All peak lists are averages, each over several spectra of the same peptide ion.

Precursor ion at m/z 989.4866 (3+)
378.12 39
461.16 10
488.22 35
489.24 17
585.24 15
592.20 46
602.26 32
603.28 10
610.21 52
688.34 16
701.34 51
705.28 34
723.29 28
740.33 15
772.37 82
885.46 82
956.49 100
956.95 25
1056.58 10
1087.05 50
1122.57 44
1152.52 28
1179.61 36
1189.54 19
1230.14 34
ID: DDFMTIATTRPETIFGDVAIAVNPEDK (confidence 0.90)
Mods: none
Elemental formula: C130H204N32O45S
Theoretical neutral mass: 2965.4379 Da
Share of listed intensity explained: 81%
Cleavages seen: 12 of 26
Annotated peaks: 956.49 -> y9, 772.37 -> y7, 885.46 -> y8, 610.21 -> b5, 701.34 -> y6, 1087.05 -> y20^2+, 592.20 -> b5-18, 1122.57 -> y21^2+, 378.12 -> b3, 488.22 -> y4, 705.28 -> b6-18, 602.26 -> y5, 723.29 -> b6, 1152.52 -> b10, 585.24 -> y5-17, 740.33 -> b13^2+

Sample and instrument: Organism: Zea mays. Fragmented using CID.